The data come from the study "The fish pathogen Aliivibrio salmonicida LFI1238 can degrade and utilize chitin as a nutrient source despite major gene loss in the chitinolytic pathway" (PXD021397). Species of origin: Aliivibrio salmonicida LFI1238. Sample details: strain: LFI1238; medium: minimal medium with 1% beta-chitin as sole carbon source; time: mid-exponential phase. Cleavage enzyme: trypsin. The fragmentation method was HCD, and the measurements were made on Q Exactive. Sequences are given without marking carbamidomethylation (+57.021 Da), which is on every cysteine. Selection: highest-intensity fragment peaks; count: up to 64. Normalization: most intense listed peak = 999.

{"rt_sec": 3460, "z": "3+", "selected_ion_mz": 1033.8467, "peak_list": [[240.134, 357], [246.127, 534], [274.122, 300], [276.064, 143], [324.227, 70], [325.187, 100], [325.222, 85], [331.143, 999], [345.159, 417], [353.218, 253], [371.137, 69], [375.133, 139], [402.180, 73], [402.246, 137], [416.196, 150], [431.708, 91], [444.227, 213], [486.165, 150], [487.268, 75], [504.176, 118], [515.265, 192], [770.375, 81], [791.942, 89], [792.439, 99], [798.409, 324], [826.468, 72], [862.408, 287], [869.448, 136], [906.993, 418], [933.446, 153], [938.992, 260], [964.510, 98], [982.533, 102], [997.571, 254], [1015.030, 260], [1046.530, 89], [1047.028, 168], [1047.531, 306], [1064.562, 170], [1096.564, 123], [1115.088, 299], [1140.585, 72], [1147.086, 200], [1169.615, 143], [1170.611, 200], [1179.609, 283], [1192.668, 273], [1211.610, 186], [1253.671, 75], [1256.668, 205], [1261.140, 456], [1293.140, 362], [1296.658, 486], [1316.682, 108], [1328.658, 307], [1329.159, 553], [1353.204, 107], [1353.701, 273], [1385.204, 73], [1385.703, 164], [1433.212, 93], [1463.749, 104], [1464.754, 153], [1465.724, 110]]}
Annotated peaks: 402.25 (y4), 862.41 (y8), 431.71 (y8++), 933.45 (y9), 1046.53 (y10), 1256.67 (y12), 791.94 (y15++), 938.99 (y17++), 1047.03 (y19++), 1096.56 (y20++), 1147.09 (y21++), 1211.61 (y22++), 1293.14 (y23++), 1328.66 (y24++), 1385.20 (y25++), 331.14 (b3), 444.23 (b4), 515.27 (b5), 798.41 (y8-CH4SO), 869.45 (y9-CH4SO), 982.53 (y10-CH4SO), 1192.67 (y12-CH4SO), 906.99 (y17-CH4SO++), 1015.03 (y19-CH4SO++), 1064.56 (y20-CH4SO++), 1115.09 (y21-CH4SO++), 1179.61 (y22-CH4SO++), 1261.14 (y23-CH4SO++), 1296.66 (y24-CH4SO++), 1353.20 (y25-CH4SO++), 487.27 (a5), 324.23 (int(LPL)), 345.16 (int(CIA)), 792.44 (y15++ isotope), 1047.53 (y19++ isotope), 1329.16 (y24++ isotope), 1353.70 (y25-CH4SO++ isotope), 1385.70 (y25++ isotope)
Interpretation: AVCIAYETVTDYMGRLPLLAPM(ox)SEVAGR 0.99
PTMs: oxidation on M22
Formula: C135H219N35O42S3
Calculated mass: 3098.5239 Da
Precursor error: -1.8 ppm
Share of listed intensity explained: 70%
Bond coverage: 14 of 27
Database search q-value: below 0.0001
Measured neutral mass: 3098.518 Da
Stretches of unproven order: A1-C3, T10-D11, Y12-M13, G14-L16, P17-L18, P21-E24, V25-R28
Probably co-isolated: EVCDVFFGDPLNNEGLLK (2+, m/z 1033.50): 504.18 (b4), 997.57 (y9), 1169.62 (y11), 1316.68 (y12), 1463.75 (y13)